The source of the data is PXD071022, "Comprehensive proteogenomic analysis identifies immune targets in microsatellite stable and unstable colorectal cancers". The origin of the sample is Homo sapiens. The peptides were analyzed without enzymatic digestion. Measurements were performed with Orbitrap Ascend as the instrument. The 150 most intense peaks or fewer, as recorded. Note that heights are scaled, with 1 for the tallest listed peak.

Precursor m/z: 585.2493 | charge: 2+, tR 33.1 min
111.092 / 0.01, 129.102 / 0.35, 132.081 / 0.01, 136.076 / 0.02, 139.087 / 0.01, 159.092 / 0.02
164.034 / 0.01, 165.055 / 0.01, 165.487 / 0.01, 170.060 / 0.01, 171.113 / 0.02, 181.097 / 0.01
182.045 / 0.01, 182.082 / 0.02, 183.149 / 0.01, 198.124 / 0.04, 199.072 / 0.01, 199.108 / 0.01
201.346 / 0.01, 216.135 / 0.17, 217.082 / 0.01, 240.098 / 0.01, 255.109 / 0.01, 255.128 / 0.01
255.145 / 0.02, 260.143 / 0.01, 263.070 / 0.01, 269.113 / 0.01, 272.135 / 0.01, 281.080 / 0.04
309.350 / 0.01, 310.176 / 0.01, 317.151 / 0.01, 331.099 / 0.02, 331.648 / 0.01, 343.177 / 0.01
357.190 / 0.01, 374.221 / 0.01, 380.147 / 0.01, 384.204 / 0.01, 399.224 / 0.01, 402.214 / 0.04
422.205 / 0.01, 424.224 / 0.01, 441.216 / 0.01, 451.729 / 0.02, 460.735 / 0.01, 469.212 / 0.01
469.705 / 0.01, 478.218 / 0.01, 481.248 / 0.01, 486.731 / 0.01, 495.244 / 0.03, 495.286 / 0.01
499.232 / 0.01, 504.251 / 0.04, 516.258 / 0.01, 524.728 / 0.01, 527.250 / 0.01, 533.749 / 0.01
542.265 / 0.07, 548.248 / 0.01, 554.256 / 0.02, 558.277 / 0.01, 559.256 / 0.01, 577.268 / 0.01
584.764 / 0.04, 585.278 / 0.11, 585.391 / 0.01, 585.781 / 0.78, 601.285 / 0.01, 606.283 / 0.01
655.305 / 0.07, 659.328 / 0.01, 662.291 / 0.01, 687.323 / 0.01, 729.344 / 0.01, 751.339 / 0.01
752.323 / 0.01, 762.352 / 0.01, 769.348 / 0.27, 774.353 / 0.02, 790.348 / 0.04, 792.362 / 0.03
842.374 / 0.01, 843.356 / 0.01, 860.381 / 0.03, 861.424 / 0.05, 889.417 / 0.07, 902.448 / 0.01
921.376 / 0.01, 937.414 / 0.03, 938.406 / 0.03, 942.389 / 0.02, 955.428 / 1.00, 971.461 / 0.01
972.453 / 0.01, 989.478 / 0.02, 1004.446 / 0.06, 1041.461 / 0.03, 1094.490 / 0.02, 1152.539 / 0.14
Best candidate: DRFENQVDM[Oxidation]
Reliability: good, 90%
Theoretical neutral mass: 1168.4819 Da | Error: +1.8 ppm | Explained intensity: 7% | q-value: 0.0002 | Protein match: Short transient receptor potential channel 4-associated protein (TRPC4AP, Q8TEL6) | Location: 636-644 | Measured neutral mass: 1168.484 Da | Residues whose order the peaks leave open: D1-R2, F3-E4
Marked peaks: 217.082 -> y2-CH4SO | 255.109 -> b2-NH3 | 263.070 -> y2-H2O | 272.135 -> b2 | 281.080 -> y2 | 331.648 -> b5 2+ | 380.147 -> y3 | 548.248 -> b4 | 662.291 -> b5 | 762.352 -> a6 | 790.348 -> b6 | 861.424 -> a7 | 889.417 -> b7 | 1004.446 -> b8
Likely co-fragmented peptide: SKWNTRESY [z=2] - 182.082 -> y1 | 216.135 -> b2 | 269.113 -> y2 | 402.214 -> b3 | 516.258 -> b4 | 554.256 -> y4 | 655.305 -> y5 | 769.348 -> y6 | 902.448 -> b7 | 955.428 -> y7 | 989.478 -> b8